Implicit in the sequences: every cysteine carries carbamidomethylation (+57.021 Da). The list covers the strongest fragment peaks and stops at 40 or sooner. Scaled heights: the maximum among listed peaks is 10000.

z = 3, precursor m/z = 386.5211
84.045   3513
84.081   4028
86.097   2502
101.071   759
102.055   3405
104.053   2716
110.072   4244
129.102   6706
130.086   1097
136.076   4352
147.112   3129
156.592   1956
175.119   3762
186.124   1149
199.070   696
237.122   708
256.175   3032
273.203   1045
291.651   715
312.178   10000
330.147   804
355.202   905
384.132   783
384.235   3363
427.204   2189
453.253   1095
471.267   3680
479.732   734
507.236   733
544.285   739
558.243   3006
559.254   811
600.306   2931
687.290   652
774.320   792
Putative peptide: RVQSEMDHR
Confidence: very strong, 99%
PTMs: none | Molecular formula: C45H76N18O16S | Calculated monoisotopic mass: 1156.5407 Da | Intensity explained: 64% | Backbone bonds with an ion: 7 of 8 | Neutral mass: 1156.541 Da | Order taken from the database: R1-V2
Fragment assignments: imm(E-H2O) (84.045), imm(Q) (101.071), imm(E) (102.055), imm(M) (104.053), imm(H) (110.072), y2++ (156.592), y1 (175.119), b2 (256.175), b5-H2O++ (291.651), y2 (312.178), MDH internal (384.132), b3 (384.235), y3 (427.204), b4-H2O (453.253), b4 (471.267), y4 (558.243), b5 (600.306), y5 (687.290), y6 (774.320)

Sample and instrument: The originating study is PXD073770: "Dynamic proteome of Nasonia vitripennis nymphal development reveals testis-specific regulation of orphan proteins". Material from Nasonia vitripennis was analysed. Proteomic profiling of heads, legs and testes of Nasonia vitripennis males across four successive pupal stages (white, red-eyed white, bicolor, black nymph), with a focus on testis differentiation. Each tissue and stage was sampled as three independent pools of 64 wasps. Enzymatic digestion was performed using trypsin. Note that the instrument was Q Exactive HF.